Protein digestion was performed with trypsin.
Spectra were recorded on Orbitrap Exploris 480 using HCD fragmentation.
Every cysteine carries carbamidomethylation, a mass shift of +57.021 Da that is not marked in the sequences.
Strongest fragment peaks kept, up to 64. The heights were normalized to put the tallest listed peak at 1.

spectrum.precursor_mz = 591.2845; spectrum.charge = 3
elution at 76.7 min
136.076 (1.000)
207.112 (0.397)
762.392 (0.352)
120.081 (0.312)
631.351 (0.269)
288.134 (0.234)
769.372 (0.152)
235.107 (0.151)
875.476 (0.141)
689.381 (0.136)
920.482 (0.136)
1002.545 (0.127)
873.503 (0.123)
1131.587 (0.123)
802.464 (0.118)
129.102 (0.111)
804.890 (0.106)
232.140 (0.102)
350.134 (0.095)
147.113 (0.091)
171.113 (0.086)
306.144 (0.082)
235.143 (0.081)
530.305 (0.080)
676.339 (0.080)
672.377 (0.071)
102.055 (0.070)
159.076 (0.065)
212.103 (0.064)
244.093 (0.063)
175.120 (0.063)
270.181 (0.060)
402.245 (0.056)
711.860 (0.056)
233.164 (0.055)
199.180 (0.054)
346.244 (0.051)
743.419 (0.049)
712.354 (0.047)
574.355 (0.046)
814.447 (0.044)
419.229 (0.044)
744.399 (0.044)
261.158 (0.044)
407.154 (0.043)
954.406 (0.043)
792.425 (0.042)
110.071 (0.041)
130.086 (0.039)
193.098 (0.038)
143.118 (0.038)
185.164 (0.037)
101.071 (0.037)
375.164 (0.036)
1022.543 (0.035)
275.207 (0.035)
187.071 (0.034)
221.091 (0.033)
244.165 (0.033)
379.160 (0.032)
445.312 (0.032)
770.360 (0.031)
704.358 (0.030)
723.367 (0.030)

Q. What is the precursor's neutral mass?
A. Neutral mass: 1770.832 Da; formula: (m/z − 1.00728) × 3.

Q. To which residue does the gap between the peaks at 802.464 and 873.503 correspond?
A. Taking the difference yields 71.039, in agreement with alanine (A), residue mass 71.037.

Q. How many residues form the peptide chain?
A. The peptide has 16 residues.

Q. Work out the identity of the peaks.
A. 147.11 -> y1 +K, 275.21 -> y2 +K, 346.24 -> y3 +A, 445.31 -> y4 +V, 574.36 -> y5 +E, 689.38 -> y6 +D, 802.46 -> y7 +L, 873.50 -> y8 +A, 1002.55 -> y9 +E, 1131.59 -> y10 +E, 676.34 -> y12 2+ +GY, 711.86 -> y13 2+ +A, 769.37 -> y14 2+ +D, 804.89 -> y15 2+ +A, 235.11 -> b2 +YA, 350.13 -> b3 +D, 129.10 -> y1-H2O, 130.09 -> y1-NH3, 207.11 -> a2, 143.12 -> int VA-CO, 171.11 -> int VA, 187.07 -> int AD, 193.10 -> int GY-CO, 221.09 -> int GY, 244.09 -> int DAG, 407.15 -> int DAGY, 102.06 -> imm. E, 136.08 -> imm. Y

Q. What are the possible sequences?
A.
- YADAGYEEALDEVAKK	0.99
Probably co-isolated: GTFLMTQAVGR/2 at m/z 590.81, with 159.08 -> b2, 175.12 -> y1, 232.14 -> y2, 306.14 -> b3, 402.25 -> y4, 419.23 -> b4, 530.31 -> y5, 631.35 -> y6, 762.39 -> y7, 875.48 -> y8, 1022.54 -> y9